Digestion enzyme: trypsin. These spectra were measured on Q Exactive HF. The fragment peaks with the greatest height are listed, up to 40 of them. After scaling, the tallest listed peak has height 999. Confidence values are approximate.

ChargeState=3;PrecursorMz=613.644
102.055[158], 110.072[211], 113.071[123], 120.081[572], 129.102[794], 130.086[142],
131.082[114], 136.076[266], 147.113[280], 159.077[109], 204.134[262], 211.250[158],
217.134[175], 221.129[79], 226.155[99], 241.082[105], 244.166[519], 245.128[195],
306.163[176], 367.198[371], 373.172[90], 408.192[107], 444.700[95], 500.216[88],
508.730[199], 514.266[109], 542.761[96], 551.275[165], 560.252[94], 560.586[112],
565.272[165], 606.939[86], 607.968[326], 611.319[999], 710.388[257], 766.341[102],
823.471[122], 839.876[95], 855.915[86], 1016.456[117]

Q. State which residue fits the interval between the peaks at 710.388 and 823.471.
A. The residue mass of leucine or isoleucine (L/I) is 113.084, which matches the gap of 113.083.

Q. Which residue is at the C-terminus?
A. Lysine, written K.

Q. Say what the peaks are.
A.
- y1 +K, 147.113
- y2 +G, 204.134
- y3 +Y, 367.198
- y4 +F, 514.266
- y5 +P, 611.319
- y5++, 306.163
- y6 +V, 710.388
- y7 +I, 823.471
- y14++, 855.915
- b3 +KDE, 373.172
- b7++, 444.700
- b8 +Q, 1016.456
- b8++, 508.730
- b9++ +I, 565.272
- y1-H2O, 129.102
- y1-NH3, 130.086
- b8-NH3++, 500.216
- parent-NH3+++, 607.968
- int(PF-CO), 217.134
- int(PF), 245.128
- int(PFY), 408.192
- Imm-E, 102.055
- Imm-F, 120.081
- Imm-Y, 136.076

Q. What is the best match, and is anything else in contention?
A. KDEKEEEQIVPFYGK - almost certain

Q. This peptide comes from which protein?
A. Deferrochelatase (efeB, P39597), residues 50 to 64.